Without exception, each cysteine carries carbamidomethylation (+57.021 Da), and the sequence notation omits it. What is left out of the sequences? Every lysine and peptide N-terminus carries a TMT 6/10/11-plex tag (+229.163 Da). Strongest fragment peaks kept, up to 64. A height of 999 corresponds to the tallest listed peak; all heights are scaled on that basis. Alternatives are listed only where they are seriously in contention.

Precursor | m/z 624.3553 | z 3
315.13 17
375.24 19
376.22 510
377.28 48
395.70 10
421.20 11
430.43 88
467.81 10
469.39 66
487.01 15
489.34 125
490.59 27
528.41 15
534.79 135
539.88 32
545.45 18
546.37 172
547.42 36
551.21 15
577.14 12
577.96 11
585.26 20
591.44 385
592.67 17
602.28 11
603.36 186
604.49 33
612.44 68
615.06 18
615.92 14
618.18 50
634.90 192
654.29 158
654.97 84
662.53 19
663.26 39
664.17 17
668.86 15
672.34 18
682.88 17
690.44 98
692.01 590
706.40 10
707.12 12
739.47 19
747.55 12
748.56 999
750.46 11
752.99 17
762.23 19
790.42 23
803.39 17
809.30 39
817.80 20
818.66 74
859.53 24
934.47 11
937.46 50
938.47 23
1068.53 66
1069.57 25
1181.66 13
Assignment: GFENLFMLSGGLK (0.99)
Precursor error: +0.7 ppm
Explained intensity: 82%
Bonds covered: 9 of 12
Protein: Centrosomal protein of 41 kDa (CEP41, Q9BYV8)
Residues: 243-255
Measured neutral mass: 1870.044 Da
Peak assignments:
315.13 17 unknown
375.24 19 unknown
376.22 510 y1
377.28 48 y1+i
395.70 10 unknown
421.20 11 unknown
430.43 88 unknown
467.81 10 unknown
469.39 66 b6^2
487.01 15 unknown
489.34 125 y2
490.59 27 unknown
528.41 15 unknown
534.79 135 b7^2
539.88 32 unknown
545.45 18 unknown
546.37 172 y3
547.42 36 y3+i
551.21 15 unknown
577.14 12 unknown
577.96 11 unknown
585.26 20 unknown
591.44 385 b8^2
592.67 17 unknown
602.28 11 unknown
603.36 186 y4
604.49 33 y4+i
612.44 68 unknown
615.06 18 unknown
615.92 14 unknown
618.18 50 unknown
634.90 192 b9^2
654.29 158 b10-18^2
654.97 84 y10^2
662.53 19 unknown
663.26 39 b10^2
664.17 17 unknown
668.86 15 unknown
672.34 18 unknown
682.88 17 unknown
690.44 98 y5
692.01 590 b11^2
706.40 10 unknown
707.12 12 unknown
739.47 19 unknown
747.55 12 unknown
748.56 999 b12^2
750.46 11 unknown
752.99 17 unknown
762.23 19 unknown
790.42 23 b5
803.39 17 unknown
809.30 39 unknown
817.80 20 unknown
818.66 74 unknown
859.53 24 unknown
934.47 11 unknown
937.46 50 b6
938.47 23 b6+i
1068.53 66 b7
1069.57 25 b7+i
1181.66 13 unknown

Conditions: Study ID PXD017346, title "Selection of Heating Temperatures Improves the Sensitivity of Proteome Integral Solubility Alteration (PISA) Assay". The sample comes from Homo sapiens. The sample: material: cell line lysate. Peptides were generated by digestion with trypsin. Instrument and fragmentation method: Orbitrap Fusion, CID. Fragment m/z values are accurate only to about 0.5.